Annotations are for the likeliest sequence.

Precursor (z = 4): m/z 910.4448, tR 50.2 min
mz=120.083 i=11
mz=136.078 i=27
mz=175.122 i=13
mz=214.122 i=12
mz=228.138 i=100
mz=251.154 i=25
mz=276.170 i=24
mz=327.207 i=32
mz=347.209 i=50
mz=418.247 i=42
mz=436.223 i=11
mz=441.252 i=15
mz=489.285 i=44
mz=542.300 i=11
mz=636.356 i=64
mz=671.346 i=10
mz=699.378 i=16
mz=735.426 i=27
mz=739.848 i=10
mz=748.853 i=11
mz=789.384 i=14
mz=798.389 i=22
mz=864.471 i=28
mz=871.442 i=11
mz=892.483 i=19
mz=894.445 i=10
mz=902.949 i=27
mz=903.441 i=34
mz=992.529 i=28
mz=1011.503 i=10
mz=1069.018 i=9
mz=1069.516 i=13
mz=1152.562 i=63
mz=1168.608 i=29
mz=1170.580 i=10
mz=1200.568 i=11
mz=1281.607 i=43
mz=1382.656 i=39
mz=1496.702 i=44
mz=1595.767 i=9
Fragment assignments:
y1	175.122
y8	871.442
y8 2+	436.223
y11	1168.608
y19 2+	1011.503
y20 2+	1069.018
b2	251.154
b8	892.483
b10-NH3	1152.562
prec-CH4SO 4+	894.445
F immonium	120.083
Y immonium	136.078
y20 2+ M+1	1069.516
Likeliest peptide: LHPLVC[+57.0215]TAYNADFDGDQM[+15.9949]AVHVPLSPEAQAEAR
Estimated confidence: 0.60

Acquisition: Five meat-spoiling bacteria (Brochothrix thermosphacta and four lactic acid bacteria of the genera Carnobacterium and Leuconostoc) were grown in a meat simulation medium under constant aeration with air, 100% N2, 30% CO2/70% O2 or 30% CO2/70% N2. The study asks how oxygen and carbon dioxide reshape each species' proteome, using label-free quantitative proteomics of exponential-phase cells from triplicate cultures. Sample details: material: bacterial cells; medium: meat simulation medium; time: exponential growth phase. Proteolysis: trypsin. Acquisition details: instrument Q Exactive HF-X, fragmentation HCD.